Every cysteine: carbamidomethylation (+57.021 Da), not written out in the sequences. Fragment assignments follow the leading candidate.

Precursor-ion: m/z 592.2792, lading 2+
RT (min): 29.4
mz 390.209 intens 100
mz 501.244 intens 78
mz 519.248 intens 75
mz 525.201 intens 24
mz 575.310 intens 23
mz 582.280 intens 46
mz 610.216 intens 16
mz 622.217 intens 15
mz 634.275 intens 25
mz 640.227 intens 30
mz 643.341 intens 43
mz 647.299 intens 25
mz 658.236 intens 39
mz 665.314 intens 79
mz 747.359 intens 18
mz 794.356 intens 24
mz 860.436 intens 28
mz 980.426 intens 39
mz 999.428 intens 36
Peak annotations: 390.209 [y4], 519.248 [y5], 634.275 [y6], 747.359 [y7], 860.436 [y8], 999.428 [y9], 665.314 [b6], 794.356 [b7], 501.244 [y5-H2O], 647.299 [b6-H2O]
Candidates, best first:
1. AIDLIDEAGSR, carrying an aluminium ion in place of three protons (+23.958 Da) at an undetermined site | 90%
Measured neutral mass: 1182.544 Da

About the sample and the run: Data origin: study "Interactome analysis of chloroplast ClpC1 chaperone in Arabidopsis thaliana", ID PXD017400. The sample was taken from Arabidopsis thaliana. The digest was prepared with trypsin. These spectra were measured on Q Exactive.